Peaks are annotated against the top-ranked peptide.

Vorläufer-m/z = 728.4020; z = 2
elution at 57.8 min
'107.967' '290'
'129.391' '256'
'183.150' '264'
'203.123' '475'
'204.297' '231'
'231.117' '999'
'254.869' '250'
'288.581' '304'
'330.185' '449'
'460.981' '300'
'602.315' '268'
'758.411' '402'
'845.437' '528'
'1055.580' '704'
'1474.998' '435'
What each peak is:
m/z 758.411: y8
m/z 845.437: y9 +S
m/z 1055.580: y11 +PI
m/z 231.117: b2 +VM
m/z 330.185: b3 +V
m/z 203.123: a2
Matches:
#1 VMVAPISGSVTTGTK(+8.01) (0.90)
Modified residues: a heavy SILAC label on K15; Elemental formula: C56[13C]6H110N14[15N]2O21S; Monoisotopic mass: 1454.7894 Da; Mass error: +0.0 ppm; Matched intensity: 58%; From protein: Nucleosome-remodeling factor subunit BPTF (BPTF, Q12830); Taxon: Homo sapiens

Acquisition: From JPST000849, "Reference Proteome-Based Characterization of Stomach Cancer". The sample derives from Homo sapiens. Sample details: strain: MKN-45; material: cells; health: stomach cancer; fraction: fraction 7. The protease used was trypsin. The spectra come from Q Exactive, and fragmentation was by HCD.